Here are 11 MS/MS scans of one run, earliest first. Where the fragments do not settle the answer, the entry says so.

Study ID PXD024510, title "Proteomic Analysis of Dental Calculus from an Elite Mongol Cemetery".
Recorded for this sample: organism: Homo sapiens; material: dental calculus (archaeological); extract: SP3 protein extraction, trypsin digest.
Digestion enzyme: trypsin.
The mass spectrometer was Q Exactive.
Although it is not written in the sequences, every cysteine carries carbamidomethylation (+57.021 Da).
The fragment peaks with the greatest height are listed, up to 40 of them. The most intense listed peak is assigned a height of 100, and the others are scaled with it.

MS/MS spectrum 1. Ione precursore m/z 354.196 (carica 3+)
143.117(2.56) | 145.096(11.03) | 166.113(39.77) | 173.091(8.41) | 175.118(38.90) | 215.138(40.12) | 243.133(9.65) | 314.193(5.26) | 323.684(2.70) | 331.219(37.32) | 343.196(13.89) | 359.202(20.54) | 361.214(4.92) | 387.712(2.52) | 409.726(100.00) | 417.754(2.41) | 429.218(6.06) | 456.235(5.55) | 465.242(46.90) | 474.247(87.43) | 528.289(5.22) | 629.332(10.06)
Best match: IETATVDRR, probability 0.95
Calculated mass: 1059.5673 Da
Neutral mass: 1059.566 Da
Fragment ions: internal TA-28 = 145.096, y2^2+ = 166.113, internal TA = 173.091, y1 = 175.118, a2 = 215.138, b2 = 243.133, y2-17 = 314.193, y5^2+ = 323.684, y2 = 331.219, y6^2+ = 359.202, y7^2+ = 409.726, y3-17 = 429.218, y8-18^2+ = 465.242, y8^2+ = 474.247, y4-17 = 528.289, y5-17 = 629.332

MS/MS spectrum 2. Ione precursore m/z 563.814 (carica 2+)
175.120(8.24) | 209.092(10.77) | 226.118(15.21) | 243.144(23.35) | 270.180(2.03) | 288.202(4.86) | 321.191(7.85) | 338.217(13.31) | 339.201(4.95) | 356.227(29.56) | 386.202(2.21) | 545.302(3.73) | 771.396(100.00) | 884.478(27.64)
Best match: NKLPEQEIR, probability 0.90
Calculated mass: 1125.6142 Da
Neutral mass: 1125.613 Da
Fragment ions: y1 = 175.120, b2-17 = 226.118, b2 = 243.144, y2 = 288.202, b3-18 = 338.217, b3-17 = 339.201, b3 = 356.227, y6^2+ = 386.202, y4 = 545.302, y6 = 771.396, y7 = 884.478

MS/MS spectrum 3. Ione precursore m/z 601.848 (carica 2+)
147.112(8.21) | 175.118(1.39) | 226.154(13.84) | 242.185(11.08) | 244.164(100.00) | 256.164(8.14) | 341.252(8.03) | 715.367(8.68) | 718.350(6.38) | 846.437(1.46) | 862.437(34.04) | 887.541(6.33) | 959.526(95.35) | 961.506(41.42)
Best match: IKVFAERDPK, probability 0.95
Calculated mass: 1201.6819 Da
Neutral mass: 1201.681 Da
Fragment ions: y1 = 147.112, y2-18 = 226.154, b2 = 242.185, y2 = 244.164, b3 = 341.252, y6 = 715.367, y7 = 862.437, b8 = 959.526, y8 = 961.506

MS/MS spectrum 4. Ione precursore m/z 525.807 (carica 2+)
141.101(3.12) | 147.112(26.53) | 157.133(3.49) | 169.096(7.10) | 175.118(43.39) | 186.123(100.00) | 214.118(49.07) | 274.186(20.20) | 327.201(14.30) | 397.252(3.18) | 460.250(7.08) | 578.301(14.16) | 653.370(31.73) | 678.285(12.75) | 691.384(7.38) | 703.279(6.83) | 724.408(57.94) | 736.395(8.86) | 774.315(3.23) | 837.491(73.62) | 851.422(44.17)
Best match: NVLAGQAHIK, probability 0.90
Calculated mass: 1049.5982 Da
Neutral mass: 1049.599 Da
Fragment ions: y1 = 147.112, a2 = 186.123, b2 = 214.118, b3 = 327.201, y3 = 397.252, y6 = 653.370, y7 = 724.408, y8 = 837.491

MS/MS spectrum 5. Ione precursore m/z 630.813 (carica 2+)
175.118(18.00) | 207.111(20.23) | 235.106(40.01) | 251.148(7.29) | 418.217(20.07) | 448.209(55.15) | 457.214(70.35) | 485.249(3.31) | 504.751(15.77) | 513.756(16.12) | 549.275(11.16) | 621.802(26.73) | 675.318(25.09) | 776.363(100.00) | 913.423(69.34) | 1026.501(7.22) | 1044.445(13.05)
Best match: YAIHTQEGWR, probability 0.98
Calculated mass: 1259.6047 Da
Neutral mass: 1259.611 Da
Fragment ions: y1 = 175.118, a2 = 207.111, b2 = 235.106, internal IH = 251.148, y3 = 418.217, y7-18^2+ = 448.209, y7^2+ = 457.214, b4 = 485.249, y8-18^2+ = 504.751, y8^2+ = 513.756, y9^2+ = 549.275, p-18^2+ = 621.802, y5 = 675.318, y6 = 776.363, y7 = 913.423, y8 = 1026.501

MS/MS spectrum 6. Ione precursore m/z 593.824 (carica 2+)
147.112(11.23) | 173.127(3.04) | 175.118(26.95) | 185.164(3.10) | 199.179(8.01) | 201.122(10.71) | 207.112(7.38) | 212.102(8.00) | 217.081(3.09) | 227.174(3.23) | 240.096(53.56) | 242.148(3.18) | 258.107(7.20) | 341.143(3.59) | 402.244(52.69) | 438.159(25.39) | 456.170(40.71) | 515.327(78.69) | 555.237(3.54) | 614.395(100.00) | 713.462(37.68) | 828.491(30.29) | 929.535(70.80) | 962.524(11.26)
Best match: EQTDVVLGAVR, probability 0.99
Calculated mass: 1185.6354 Da
Neutral mass: 1185.633 Da
Fragment ions: y1 = 175.118, internal TD = 217.081, b2-18 = 240.096, internal LGA = 242.148, b2 = 258.107, b3-18 = 341.143, y4 = 402.244, b4-18 = 456.170, y5 = 515.327, b5-18 = 555.237, y6 = 614.395, y7 = 713.462, y8 = 828.491, y9 = 929.535

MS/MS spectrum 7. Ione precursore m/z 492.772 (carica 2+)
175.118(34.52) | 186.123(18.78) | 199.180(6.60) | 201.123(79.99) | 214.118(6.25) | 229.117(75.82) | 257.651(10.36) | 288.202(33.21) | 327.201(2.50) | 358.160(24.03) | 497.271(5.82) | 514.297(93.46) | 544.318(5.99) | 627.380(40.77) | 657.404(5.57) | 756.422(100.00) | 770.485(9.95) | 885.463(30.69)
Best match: VEELPELR, probability 0.95
Calculated mass: 983.5288 Da
Neutral mass: 983.529 Da
Fragment ions: y1 = 175.118, a2 = 201.123, b2 = 229.117, y4^2+ = 257.651, y2 = 288.202, b3 = 358.160, y4-17 = 497.271, y4 = 514.297, y5 = 627.380, y6 = 756.422, y7 = 885.463

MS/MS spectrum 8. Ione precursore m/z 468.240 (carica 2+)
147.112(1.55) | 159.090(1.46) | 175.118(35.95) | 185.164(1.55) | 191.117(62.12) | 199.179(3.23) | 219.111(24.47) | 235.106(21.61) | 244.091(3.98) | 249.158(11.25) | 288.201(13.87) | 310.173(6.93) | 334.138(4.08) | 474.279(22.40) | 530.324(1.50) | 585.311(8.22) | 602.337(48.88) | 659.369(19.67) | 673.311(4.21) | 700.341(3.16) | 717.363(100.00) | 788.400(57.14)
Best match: FADQWLR, probability 0.99
Calculated mass: 934.4661 Da
Neutral mass: 934.465 Da
Fragment ions: imm(W) = 159.090, y1 = 175.118, a2 = 191.117, b2 = 219.111, internal DQ = 244.091, y2 = 288.201, b3 = 334.138, y3 = 474.279, y4-17 = 585.311, y4 = 602.337, y5-17 = 700.341, y5 = 717.363, y6 = 788.400

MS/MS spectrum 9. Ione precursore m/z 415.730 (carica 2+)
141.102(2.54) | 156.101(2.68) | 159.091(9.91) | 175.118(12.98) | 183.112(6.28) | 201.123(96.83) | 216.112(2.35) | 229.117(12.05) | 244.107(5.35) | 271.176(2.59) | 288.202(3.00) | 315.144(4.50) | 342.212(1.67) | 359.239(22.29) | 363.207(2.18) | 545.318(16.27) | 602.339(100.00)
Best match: DLGWALR, probability 0.90
Calculated mass: 829.4446 Da
Neutral mass: 829.445 Da
Fragment ions: imm(W) = 159.091, y1 = 175.118, a2 = 201.123, internal GW-28 = 216.112, b2 = 229.117, internal GW = 244.107, y2-17 = 271.176, y2 = 288.202, internal GWA = 315.144, y3-17 = 342.212, y3 = 359.239, y4 = 545.318, y5 = 602.339

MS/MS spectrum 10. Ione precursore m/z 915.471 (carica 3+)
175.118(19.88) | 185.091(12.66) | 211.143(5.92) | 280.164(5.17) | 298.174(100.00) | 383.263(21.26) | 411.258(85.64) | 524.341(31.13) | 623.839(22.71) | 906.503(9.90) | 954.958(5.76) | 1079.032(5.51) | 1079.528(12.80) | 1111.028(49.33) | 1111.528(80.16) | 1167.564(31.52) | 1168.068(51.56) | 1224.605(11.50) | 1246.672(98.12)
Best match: SPLLLGQQAAEAGM(+15.99)DPKDYVVEQLR, probability 0.90
Calculated mass: 2743.3851 Da
Neutral mass: 2743.391 Da
Fragment ions: y1 = 175.118, b2 = 185.091, internal PL = 211.143, b3-18 = 280.164, b3 = 298.174, a4 = 383.263, b4 = 411.258, b5 = 524.341, y10^2+ = 623.839, y7 = 906.503, y20-64^2+ = 1079.032, y20-64^2+ isotope = 1079.528, y20^2+ = 1111.028, y20^2+ isotope = 1111.528, y21^2+ = 1167.564, y21^2+ isotope = 1168.068, y10 = 1246.672

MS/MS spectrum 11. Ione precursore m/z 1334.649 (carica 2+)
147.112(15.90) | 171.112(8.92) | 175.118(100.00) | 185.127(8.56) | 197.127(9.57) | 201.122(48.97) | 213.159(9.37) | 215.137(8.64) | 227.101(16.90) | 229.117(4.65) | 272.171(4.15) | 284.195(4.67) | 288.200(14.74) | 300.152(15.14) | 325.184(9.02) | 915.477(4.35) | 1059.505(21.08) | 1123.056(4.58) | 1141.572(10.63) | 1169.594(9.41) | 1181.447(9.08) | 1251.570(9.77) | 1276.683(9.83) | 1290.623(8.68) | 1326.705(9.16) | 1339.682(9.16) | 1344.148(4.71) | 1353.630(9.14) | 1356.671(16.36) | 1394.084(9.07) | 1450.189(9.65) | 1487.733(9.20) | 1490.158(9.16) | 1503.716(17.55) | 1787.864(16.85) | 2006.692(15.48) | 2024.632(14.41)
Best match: no confident match
Neutral mass: 2667.283 Da